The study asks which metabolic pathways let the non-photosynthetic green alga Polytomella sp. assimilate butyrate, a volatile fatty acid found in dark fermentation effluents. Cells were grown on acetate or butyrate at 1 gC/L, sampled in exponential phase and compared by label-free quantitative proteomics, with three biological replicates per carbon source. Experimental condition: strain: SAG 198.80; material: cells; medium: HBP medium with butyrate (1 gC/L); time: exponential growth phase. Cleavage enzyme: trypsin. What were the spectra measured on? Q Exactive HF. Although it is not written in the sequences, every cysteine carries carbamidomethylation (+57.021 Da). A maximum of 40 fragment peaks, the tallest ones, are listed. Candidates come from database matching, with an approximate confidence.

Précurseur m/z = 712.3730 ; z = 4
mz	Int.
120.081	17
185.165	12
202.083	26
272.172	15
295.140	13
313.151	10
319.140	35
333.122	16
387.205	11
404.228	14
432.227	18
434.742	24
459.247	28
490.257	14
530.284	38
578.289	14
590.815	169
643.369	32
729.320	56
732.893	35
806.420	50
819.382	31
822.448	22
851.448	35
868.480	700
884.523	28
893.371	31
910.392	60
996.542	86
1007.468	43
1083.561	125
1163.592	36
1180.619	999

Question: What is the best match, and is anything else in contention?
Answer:
1. SNMLETAYLVLFGNLPSQPQLAHFR - very strong, 99%

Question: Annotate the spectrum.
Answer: y3 = 459.247, y4 = 530.284, y5 = 643.369, y7 = 868.480, y7++ = 434.742, y8 = 996.542, y9 = 1083.561, y10 = 1180.619, y10++ = 590.815, y13++ = 732.893, y14++ = 806.420, b2 = 202.083, b3 = 333.122, b8 = 910.392, y7-NH3 = 851.448, y8-NH3++ = 490.257, y10-NH3 = 1163.592, b7-H2O = 729.320, b8-NH3 = 893.371, int PSQ-H2O = 295.140, int PSQ = 313.151, int FGN = 319.140, int LFGN = 432.227, imm(F) = 120.081

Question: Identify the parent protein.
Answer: Citrate synthase (PPAR00522_LOCUS16963, A0A7S0VEM7, Polytomella parva), residues 112 to 136.

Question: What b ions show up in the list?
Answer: b2, b3 and b8.

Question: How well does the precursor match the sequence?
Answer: Expected m/z 712.3719; deviation +1.5 ppm.